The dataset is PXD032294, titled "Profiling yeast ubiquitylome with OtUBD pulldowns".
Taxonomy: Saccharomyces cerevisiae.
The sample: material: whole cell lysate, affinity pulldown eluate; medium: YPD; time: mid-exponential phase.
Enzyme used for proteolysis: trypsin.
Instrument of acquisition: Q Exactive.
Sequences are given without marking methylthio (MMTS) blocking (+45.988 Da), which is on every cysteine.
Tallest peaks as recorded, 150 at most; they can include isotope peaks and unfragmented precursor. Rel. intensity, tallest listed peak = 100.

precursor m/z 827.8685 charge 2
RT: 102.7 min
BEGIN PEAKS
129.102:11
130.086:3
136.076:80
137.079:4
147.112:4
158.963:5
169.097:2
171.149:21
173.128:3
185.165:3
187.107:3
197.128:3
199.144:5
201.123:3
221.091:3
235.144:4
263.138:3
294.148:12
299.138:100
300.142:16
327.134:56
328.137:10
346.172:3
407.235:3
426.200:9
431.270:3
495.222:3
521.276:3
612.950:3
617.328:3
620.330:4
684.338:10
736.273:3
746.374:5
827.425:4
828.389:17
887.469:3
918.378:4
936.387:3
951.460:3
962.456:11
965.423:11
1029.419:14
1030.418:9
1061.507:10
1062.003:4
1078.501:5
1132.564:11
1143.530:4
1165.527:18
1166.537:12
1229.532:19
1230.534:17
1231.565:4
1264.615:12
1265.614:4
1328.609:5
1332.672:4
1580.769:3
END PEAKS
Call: YYVSIDDDYNIM[+15.9949]K
Reliability: very high
Competing matches: none found
Formula: C74H107N15O26S | Precursor error: -0.5 ppm | Matched intensity: 68% | Cleavages seen: 8 of 12 | Protein: E3 ubiquitin-protein ligase TOM1 (TOM1, Q03280) | Residues: 1122-1134 | Species: Saccharomyces cerevisiae | Neutral mass: 1653.722 Da
Marked peaks:
ion	m/z
y1-H2O	129.102
y1-NH3	130.086
imm(Y)	136.076
imm(Y) isotope	137.079
y1	147.112
internal VS-H2O	169.097
internal SI-CO	173.128
internal VS	187.107
internal SI	201.123
internal YV-CO	235.144
internal YV	263.138
y2	294.148
a2	299.138
a2 isotope	300.142
b2	327.134
b2 isotope	328.137
y3	407.235
b3	426.200
b4-H2O	495.222
y4	521.276
y5	684.338
y8-CH4SO	965.423
y8	1029.419
y8 isotope	1030.418
y9-CH4SO	1078.501
y10	1229.532
y10 isotope	1230.534
y11	1328.609
Probably co-isolated: VVYGGGAAEVTM[+15.9949]SLAVSEEADKQR (3+), giving b2 199.144, y3 431.270, y6 746.374, y8 962.456, y10 1132.564, y12 1332.672